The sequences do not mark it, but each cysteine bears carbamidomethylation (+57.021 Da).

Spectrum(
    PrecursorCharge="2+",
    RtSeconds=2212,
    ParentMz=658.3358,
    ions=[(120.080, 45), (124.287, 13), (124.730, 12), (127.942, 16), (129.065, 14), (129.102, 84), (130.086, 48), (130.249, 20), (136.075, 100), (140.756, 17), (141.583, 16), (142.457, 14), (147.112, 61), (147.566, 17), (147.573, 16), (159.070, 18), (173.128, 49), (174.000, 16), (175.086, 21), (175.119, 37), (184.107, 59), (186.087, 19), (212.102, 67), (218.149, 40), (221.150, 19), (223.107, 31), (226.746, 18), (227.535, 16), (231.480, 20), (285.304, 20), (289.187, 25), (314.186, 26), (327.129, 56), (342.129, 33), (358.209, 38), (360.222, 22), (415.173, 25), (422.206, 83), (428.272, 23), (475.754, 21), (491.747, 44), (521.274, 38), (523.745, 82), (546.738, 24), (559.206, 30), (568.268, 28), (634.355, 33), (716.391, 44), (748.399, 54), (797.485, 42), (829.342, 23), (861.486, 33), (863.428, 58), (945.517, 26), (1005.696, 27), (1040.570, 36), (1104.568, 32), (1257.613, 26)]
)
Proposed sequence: [+26.0157]-NADQLNLVGM[+15.9949]AK (prob. 85%)
PTMs: an acetaldehyde adduct on the N-terminus and oxidation on M10 | Intensity explained: 42% | Bond coverage: 9 of 11 | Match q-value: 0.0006
Annotation:
129.102 y1-H2O
130.086 y1-NH3
147.112 y1
184.107 a2
212.102 b2
218.149 y2
327.129 b3
358.209 y4-CH4SO
422.206 y4
521.274 y5
568.268 b5
634.355 y6
748.399 y7
797.485 y8-CH4SO
861.486 y8
1040.570 y10-CH4SO
1104.568 y10

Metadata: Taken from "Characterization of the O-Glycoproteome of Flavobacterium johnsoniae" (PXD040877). The sample originates from Flavobacterium johnsoniae UW101. Sample conditions: strain: UW101; extract: SDS-PAGE gel bands, trypsin digest. Enzymatic digestion was performed using trypsin. Acquired on Orbitrap Fusion Lumos.